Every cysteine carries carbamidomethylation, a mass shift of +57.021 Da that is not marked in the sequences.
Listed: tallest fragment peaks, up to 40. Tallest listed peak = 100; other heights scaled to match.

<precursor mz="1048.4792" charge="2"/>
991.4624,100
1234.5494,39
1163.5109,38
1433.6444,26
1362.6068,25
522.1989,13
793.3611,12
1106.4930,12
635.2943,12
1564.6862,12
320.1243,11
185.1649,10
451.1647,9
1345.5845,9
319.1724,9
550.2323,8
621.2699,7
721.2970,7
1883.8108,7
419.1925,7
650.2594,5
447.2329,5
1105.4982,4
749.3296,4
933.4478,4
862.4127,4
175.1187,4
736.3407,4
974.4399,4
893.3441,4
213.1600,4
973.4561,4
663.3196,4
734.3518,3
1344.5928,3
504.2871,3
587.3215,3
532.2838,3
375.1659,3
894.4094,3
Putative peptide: VIDGFMAQAGDPTGTGMQGSR
Confidence: 99%
Formula: C86H138N26O31S2
Error: -1.2 ppm
Bonds covered: 15 of 20
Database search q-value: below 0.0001
Fragment assignments:
991.4624,100 "y10"
1234.5494,39 "y13"
1163.5109,38 "y12"
1433.6444,26 "y15"
1362.6068,25 "y14"
522.1989,13 "none"
793.3611,12 "y8"
1106.4930,12 "y11"
635.2943,12 "y6"
1564.6862,12 "y16"
320.1243,11 "internal DGF"
185.1649,10 "a2"
451.1647,9 "internal DGFM"
1345.5845,9 "y14-NH3"
319.1724,9 "y3"
550.2323,8 "none"
621.2699,7 "none"
721.2970,7 "none"
1883.8108,7 "y19"
419.1925,7 "none"
650.2594,5 "none"
447.2329,5 "y4"
1105.4982,4 "b11"
749.3296,4 "none"
933.4478,4 "b9"
862.4127,4 "b8"
175.1187,4 "y1"
736.3407,4 "y7"
974.4399,4 "y10-NH3"
893.3441,4 "none"
213.1600,4 "b2"
973.4561,4 "none"
663.3196,4 "b6"
734.3518,3 "b7"
1344.5928,3 "y14-H2O"
504.2871,3 "none"
587.3215,3 "none"
532.2838,3 "none"
375.1659,3 "none"
894.4094,3 "y9"

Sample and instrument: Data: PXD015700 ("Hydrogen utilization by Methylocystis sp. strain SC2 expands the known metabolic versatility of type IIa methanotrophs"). Species sampled: Methylocystis hydrogenophila. Conditions of this sample: strain: SC2; material: cells. Cleaved with trypsin. The data come from Q Exactive.